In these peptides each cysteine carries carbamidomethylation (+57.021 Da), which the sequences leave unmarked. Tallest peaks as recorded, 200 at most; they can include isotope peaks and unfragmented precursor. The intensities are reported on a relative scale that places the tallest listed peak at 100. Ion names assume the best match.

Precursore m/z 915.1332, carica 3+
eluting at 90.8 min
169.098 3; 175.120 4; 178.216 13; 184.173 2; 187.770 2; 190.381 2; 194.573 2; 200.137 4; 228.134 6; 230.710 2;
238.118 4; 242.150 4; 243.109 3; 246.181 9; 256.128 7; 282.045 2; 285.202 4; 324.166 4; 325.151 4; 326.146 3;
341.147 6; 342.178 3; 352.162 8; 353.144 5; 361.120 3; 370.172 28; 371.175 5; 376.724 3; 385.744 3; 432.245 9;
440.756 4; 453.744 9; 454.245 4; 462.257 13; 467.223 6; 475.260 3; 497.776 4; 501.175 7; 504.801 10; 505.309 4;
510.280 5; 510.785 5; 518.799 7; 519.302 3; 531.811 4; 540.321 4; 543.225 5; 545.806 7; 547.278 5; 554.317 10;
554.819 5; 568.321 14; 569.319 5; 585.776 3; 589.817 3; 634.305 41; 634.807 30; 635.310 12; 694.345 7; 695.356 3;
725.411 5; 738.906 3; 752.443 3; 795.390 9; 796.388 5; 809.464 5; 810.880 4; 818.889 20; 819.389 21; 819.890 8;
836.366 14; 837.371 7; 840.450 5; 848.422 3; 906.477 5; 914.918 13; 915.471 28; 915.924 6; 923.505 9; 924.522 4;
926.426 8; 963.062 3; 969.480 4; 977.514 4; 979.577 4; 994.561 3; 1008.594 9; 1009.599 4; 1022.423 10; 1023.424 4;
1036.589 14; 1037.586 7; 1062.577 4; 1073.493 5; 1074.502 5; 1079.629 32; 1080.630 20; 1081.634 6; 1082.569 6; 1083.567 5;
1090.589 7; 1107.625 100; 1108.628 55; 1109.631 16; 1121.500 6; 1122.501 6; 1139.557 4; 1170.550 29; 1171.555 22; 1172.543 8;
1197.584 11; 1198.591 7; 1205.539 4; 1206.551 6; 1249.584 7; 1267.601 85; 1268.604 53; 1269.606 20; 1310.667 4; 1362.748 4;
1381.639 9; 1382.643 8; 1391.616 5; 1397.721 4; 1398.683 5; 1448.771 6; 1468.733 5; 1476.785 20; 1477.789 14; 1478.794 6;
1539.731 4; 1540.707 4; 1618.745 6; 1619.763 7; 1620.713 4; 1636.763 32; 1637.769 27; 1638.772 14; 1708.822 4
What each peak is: y2 246.181, y4 432.245, y5 547.278, y6 694.345, y7 795.390, y8 926.426, y9 1073.493, y10 1170.550, y10^2 585.776, y11 1267.601, y11^2 634.305, y12 1381.639, y14 1539.731, y15 1636.763, y15^2 818.889, b2 285.202, b5 568.321, b7 809.464, b8 923.505, b8^2 462.257, b9 1036.589, b9^2 518.799, b10 1107.625, b10^2 554.317, b13 1362.748, b14 1476.785, b14^2 738.906, y11-18 1249.584, y15-18 1618.745, y15-17 1619.763, b8-17 906.477, b8-17^2 453.744, b9-17^2 510.280, b10-17 1090.589, b10-17^2 545.806, a5 540.321, a9 1008.594, a10 1079.629, int PA 169.098, int NL-28 200.137, int NL 228.134, int PGT-18 238.118, int LQ 242.150, int QN 243.109, int PGT 256.128, int PPF 342.178, int PGTN 370.172, int PGTNP 467.223, int PGTN M+1 371.175, b8-17^2 M+1 454.245, b9-17^2 M+1 510.785, b9^2 M+1 519.302, b10^2 M+1 554.819, b5 M+1 569.319, y11^2 M+1 634.807, y11^2 M+2 635.310, y7 M+1 796.388, y15^2 M+1 819.389, y15^2 M+2 819.890, a9 M+1 1009.599, b9 M+1 1037.586, y9 M+1 1074.502, a10 M+1 1080.630, a10 M+2 1081.634, b10 M+1 1108.628, b10 M+2 1109.631, y10 M+1 1171.555, y11 M+1 1268.604, y11 M+2 1269.606, y12 M+1 1382.643, b14 M+1 1477.789, b14 M+2 1478.794, y15 M+1 1637.769, y15 M+2 1638.772
ID: RKPADLQNLAPGTNPPFMTFDGEVK, probability 0.99
Modifications: none
Calculated monoisotopic mass: 2742.3799 Da
Matched intensity: 74%
Cleavages seen: 17 of 24
Residues whose order the peaks leave open: R1-K2, P3-D5, L6-Q7, G12-T13, G22-E23, V24-K25

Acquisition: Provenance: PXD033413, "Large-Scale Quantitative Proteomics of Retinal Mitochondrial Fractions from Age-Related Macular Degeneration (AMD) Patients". The biological source of the sample is Homo sapiens. Experimental condition: material: retinal pigment epithelium, organelle-enriched fraction; clinical group: no AMD (Minnesota Grading System stage 1). Protease for the digest: trypsin. The mass spectrometer used for acquisition was Orbitrap Fusion Lumos.